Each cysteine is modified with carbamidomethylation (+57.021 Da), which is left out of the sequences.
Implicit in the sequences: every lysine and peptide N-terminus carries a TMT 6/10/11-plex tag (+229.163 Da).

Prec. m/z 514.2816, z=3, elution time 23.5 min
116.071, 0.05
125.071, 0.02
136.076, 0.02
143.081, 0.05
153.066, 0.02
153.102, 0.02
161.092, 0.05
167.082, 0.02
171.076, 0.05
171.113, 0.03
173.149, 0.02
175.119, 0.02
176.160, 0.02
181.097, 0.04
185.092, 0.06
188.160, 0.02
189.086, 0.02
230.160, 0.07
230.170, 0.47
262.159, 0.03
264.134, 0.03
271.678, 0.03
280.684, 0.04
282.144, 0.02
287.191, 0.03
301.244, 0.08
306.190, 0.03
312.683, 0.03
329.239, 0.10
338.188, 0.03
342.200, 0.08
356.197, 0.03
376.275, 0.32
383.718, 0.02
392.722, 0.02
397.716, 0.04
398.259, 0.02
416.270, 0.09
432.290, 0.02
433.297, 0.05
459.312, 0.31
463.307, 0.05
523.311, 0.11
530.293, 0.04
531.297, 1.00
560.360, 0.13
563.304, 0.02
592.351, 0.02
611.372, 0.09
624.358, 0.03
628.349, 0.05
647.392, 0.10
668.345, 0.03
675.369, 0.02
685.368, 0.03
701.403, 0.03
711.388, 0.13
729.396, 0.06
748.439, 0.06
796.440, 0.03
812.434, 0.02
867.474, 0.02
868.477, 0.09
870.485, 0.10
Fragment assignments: y1 (376.275) | y2 (523.311) | y2++ (262.159) | y3 (624.358) | y3++ (312.683) | y4 (711.388) | y4++ (356.197) | y5 (812.434) | b1 (329.239) | b2 (416.270) | b3 (531.297) | b4 (628.349) | b5 (729.396) | y2-CH4SO (459.312) | y2-CH4SO++ (230.160) | y3-CH4SO (560.360) | y3-CH4SO++ (280.684) | y4-CH4SO (647.392) | y5-CH4SO (748.439) | y5-H2O++ (397.716) | b2-H2O (398.259) | a1 (301.244) | a5 (701.403) | int. TS-CO (161.092) | int. TS-H2O (171.076) | int. TS (189.086) | tag ion (230.170)
Candidate sequences:
- VSDPTTSTM(ox)K, probability 99%
Modifications: oxidation on M9; Molecular formula: C59[13C]8H115N13[15N]2O23S; Monoisotopic mass: 1539.8220 Da; Error: +0.6 ppm; From protein: Collagen alpha-1(XII) chain (COL12A1, Q99715); Location: 822-831; Measured neutral mass: 1539.823 Da

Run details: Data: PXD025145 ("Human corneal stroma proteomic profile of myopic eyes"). Organism(s): Homo sapiens. Sample conditions: run type: fraction series; material: corneal stroma tissue (surgical lenticule); clinical group: myopia; tmt channels: low myopia (3 pools) and high myopia (3 pools); fraction: fraction 5. enzyme=trypsin. Fragmentation: HCD; instrument: Q Exactive.